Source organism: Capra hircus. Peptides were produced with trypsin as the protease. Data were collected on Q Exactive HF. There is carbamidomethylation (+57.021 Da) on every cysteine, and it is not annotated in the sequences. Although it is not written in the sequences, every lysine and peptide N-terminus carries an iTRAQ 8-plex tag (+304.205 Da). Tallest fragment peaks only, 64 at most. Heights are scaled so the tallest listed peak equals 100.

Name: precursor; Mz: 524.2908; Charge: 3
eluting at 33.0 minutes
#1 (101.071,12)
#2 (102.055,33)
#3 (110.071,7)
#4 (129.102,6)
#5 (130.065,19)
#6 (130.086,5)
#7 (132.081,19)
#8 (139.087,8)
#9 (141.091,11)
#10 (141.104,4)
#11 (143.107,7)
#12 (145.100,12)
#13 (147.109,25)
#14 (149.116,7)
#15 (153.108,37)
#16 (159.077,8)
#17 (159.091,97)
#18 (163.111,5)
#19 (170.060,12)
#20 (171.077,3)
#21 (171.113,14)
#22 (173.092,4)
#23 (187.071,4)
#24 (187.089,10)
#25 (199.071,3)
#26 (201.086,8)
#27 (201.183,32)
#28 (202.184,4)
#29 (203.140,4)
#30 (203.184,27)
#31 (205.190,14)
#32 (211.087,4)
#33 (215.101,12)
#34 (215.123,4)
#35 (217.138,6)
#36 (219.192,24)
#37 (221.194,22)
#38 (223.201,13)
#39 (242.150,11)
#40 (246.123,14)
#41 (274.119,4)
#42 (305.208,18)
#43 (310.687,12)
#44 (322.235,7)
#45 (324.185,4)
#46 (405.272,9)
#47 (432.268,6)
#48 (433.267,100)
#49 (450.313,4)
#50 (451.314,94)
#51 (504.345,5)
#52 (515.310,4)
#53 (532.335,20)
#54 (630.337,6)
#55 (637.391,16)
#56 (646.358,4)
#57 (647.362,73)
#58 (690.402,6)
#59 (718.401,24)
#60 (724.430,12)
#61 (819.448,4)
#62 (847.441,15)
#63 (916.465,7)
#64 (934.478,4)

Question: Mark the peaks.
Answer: 451.314 -> y1, 637.391 -> y2, 724.430 -> y3, 433.267 -> b1, 532.335 -> b2, 647.362 -> b3, 718.401 -> b4, 847.441 -> b5, 934.478 -> b6, 310.687 -> y2-NH3(2+), 515.310 -> b2-NH3, 630.337 -> b3-NH3, 916.465 -> b6-H2O, 405.272 -> a1, 504.345 -> a2, 690.402 -> a4, 819.448 -> a5, 159.077 -> int. DA-CO, 173.092 -> int. AE-CO, 187.071 -> int. DA, 201.086 -> int. AE, 215.101 -> int. VD, 246.123 -> int. SW-CO, 274.119 -> int. SW, 101.071 -> immonium Q, 102.055 -> immonium E, 159.091 -> immonium W, 305.208 -> tag ion

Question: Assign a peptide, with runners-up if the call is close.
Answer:
#1 QVDAESWK - confident